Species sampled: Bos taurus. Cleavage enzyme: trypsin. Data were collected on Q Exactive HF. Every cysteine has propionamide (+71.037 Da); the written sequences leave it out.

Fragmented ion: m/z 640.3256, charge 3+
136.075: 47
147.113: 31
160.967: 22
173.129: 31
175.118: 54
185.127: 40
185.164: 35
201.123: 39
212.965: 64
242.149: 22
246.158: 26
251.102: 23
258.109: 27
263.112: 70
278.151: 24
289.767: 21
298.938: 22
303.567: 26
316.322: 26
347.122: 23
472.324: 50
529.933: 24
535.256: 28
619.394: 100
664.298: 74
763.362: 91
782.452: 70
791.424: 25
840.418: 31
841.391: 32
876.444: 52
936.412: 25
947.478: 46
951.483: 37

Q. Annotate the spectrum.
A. imm. Y = 136.08 | y1 = 147.11 | b2 = 251.10 | y2 = 278.15 | y4 = 535.26 | y5 = 664.30 | y6 = 763.36 | b7-H2O = 841.39 | y7 = 876.44 | y8 = 947.48

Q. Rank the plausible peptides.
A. YSVFFQSLAIVEQEMK (0.99)

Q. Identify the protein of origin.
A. 26S proteasome non-ATPase regulatory subunit 6 (PSMD6, Q3T0B2), residues 268 to 283.